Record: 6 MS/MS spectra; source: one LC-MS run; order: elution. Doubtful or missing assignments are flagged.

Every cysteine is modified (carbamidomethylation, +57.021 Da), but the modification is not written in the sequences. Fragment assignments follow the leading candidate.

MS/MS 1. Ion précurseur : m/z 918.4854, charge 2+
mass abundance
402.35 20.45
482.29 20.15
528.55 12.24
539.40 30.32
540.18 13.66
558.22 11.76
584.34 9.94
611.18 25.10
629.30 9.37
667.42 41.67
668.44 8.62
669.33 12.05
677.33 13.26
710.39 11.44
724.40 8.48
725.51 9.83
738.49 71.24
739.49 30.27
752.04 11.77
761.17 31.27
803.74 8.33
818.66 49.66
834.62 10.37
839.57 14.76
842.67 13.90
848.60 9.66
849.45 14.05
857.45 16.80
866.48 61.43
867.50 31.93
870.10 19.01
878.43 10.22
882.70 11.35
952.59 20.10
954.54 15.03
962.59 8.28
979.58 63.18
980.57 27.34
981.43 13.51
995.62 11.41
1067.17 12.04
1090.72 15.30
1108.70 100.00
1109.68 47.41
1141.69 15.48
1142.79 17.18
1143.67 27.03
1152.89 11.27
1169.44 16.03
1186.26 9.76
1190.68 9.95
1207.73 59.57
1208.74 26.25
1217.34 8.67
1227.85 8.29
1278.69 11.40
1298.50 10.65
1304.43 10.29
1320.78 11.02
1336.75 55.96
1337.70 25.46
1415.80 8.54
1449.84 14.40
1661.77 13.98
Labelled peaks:
402.35  y3
482.29  b5-H2O
539.40  y4
629.30  b6
667.42  y5
668.44  y5 M+1
710.39  b7-H2O
725.51  y12^2
738.49  y6
739.49  y6 M+1
761.17  y13^2
818.66  y14^2
849.45  y7-NH3
857.45  b8
866.48  y7
867.50  y7 M+1
952.59  b9-H2O
962.59  y8-NH3
979.58  y8
980.57  y8 M+1
1108.70  y9
1109.68  y9 M+1
1141.69  a11
1190.68  y10-NH3
1207.73  y10
1208.74  y10 M+1
1336.75  y11
1337.70  y11 M+1
1449.84  y12
1661.77  b15
Peptide candidates: {"TVN(+0.98)ALEVELQAQHNLR": "95%"}
Matched intensity: 69%
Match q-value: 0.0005
Residues whose order the peaks leave open: T1-V2, N14-L15

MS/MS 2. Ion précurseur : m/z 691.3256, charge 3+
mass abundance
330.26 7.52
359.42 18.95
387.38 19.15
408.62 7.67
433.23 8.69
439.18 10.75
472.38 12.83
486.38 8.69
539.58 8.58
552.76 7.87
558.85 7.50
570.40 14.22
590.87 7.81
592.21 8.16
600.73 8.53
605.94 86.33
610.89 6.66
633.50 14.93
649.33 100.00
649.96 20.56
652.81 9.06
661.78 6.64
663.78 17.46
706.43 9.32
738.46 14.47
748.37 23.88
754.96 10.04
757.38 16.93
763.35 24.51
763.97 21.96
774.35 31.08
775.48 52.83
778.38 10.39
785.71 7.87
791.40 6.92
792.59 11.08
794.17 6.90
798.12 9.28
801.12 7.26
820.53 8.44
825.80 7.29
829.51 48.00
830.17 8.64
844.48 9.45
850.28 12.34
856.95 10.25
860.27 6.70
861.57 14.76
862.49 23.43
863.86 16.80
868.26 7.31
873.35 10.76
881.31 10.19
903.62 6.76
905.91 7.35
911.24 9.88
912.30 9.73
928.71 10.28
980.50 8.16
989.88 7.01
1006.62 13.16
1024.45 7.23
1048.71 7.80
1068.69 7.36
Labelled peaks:
387.38  y3
486.38  y4
605.94  y10^2
649.33  y11^2
757.38  y6-NH3 or b8-H2O
763.35  y13^2
774.35  y6
775.48  b8
794.17  b15^2
844.48  b9-H2O
862.49  b9
903.62  y7
928.71  y17^2
Peptide candidates: {"SEGSSVN(+0.98)LSPPLEQCVPDR": "85%", "SEGSSVNLSPPLEQ(+0.98)CVPDR": "5%"}
Matched intensity: 41%
Residues whose order the peaks leave open: S1-E2, G3-V6, N7-L8, P10-L12, Q14-C15, P17-R19

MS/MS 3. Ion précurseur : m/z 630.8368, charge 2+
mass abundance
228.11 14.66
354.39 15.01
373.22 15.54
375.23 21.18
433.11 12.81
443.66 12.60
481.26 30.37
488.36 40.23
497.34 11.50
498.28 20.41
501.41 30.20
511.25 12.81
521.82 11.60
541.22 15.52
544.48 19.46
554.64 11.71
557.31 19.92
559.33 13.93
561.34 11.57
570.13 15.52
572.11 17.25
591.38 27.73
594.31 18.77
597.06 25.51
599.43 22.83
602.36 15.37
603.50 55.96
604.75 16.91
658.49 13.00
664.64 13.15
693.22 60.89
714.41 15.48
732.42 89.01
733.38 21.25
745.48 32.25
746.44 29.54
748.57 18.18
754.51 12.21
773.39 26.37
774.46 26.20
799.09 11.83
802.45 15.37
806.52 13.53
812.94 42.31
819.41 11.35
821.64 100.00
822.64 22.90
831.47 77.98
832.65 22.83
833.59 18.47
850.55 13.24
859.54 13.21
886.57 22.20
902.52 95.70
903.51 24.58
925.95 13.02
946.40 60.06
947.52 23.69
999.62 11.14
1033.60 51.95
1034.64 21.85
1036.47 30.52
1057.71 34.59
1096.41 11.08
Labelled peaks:
228.11  b2
375.23  y3
488.36  y4
511.25  b5-H2O
603.50  y5
658.49  b6
714.41  y6-H2O
732.42  y6
733.38  y6 M+1
773.39  b7
831.47  y7
832.65  y7 M+1
886.57  b8
902.52  y8
903.51  y8 M+1
999.62  b9
1033.60  y9
1034.64  y9 M+1
Peptide candidates: {"K(+27.99)AMAVEDIISR": "40%", "(+27.99)-KAMAVEDIISR": "40%"}

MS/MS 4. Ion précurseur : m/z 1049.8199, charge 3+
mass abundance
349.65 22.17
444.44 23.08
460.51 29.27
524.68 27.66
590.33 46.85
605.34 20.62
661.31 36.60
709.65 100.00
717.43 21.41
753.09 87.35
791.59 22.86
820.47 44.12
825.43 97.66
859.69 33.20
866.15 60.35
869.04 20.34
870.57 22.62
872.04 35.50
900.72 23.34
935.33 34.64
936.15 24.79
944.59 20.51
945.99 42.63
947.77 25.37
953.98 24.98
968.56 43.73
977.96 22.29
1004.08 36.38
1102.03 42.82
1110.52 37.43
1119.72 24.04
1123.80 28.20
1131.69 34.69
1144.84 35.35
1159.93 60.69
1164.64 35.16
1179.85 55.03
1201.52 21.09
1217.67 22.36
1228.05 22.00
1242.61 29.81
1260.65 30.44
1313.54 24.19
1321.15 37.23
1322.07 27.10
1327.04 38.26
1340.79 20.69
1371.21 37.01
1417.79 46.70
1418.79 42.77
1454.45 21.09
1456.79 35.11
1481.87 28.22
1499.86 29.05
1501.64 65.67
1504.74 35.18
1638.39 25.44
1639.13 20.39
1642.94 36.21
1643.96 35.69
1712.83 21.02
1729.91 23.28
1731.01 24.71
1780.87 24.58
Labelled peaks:
605.34  y5
709.65  y13^2
717.43  b5
753.09  y14^2
820.47  y8
935.33  y9
936.15  y9 M+1
944.59  b7
1102.03  y21^2
1242.61  b10-H2O
1260.65  b10
1340.79  b11-NH3
1417.79  y13
1418.79  y13 M+1
1456.79  b12
1504.74  y14
1642.94  b14
1643.96  b14 M+1
1729.91  b15
1731.01  b15 M+1
Peptide candidates: {"KYDFYINVCGPVSVSPCQPDSGACQVAK at M+1": "90%"}
Matched intensity: 34%
Residues whose order the peaks leave open: K1-Y5, I6-N7, V8-G10, P11-V12, S13-V14, P16-P19, S21-A23, C24-K28

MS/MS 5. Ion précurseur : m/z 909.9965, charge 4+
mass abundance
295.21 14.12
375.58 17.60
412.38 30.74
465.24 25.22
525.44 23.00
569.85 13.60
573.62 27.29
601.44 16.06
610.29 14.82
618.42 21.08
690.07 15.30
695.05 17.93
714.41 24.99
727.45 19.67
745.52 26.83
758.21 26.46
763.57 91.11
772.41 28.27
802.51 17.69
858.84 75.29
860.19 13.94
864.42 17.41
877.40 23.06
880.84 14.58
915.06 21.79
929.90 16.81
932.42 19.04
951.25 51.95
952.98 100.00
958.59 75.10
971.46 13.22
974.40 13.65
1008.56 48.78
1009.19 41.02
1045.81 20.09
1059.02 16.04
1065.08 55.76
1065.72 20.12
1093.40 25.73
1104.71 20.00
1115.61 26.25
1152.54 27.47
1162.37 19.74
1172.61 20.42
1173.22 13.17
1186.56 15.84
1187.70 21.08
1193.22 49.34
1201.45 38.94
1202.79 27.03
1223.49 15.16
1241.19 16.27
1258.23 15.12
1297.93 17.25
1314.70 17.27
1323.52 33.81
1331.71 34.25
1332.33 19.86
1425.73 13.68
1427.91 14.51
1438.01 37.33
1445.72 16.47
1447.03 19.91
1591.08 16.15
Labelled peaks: none
Peptide candidates: unknown

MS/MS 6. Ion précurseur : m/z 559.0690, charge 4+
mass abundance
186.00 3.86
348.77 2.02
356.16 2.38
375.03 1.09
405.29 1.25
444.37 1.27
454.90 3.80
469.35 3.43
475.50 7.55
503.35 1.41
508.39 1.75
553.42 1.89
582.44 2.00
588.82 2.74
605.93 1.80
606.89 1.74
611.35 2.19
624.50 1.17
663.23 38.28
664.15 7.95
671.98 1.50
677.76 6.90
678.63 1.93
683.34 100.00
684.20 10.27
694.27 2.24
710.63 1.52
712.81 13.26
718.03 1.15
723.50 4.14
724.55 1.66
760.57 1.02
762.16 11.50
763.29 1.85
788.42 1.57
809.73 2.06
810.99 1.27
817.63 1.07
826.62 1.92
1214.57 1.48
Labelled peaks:
454.90  b9^2
469.35  b5
663.23  y11^2
683.34  y18^3
712.81  y12^2
723.50  b14^2
762.16  y13^2
809.73  b8
Peptide candidates: {"GQPSVLQVVN(+0.98)LPIVERPVCK": "65%", "GQPSVLQVVNLPIVERPVCK at M+1": "25%"}

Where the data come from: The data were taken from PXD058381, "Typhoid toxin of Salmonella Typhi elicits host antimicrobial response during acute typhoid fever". This sample is of Homo sapiens origin. Plasma immunodepleted of 14 abundant proteins (MARS-14), acetone precipitated, S-Trap trypsin digestion; nanoLC (125 min gradient, C18) on Orbitrap Elite, label-free quantification with MaxQuant. Experimental condition: material: blood plasma, immunodepleted of 14 abundant proteins. The protease here was trypsin. Fragmentation was carried out by CID, with LTQ Orbitrap Elite as the instrument. Fragments were measured at unit resolution, so match them within 0.5 m/z.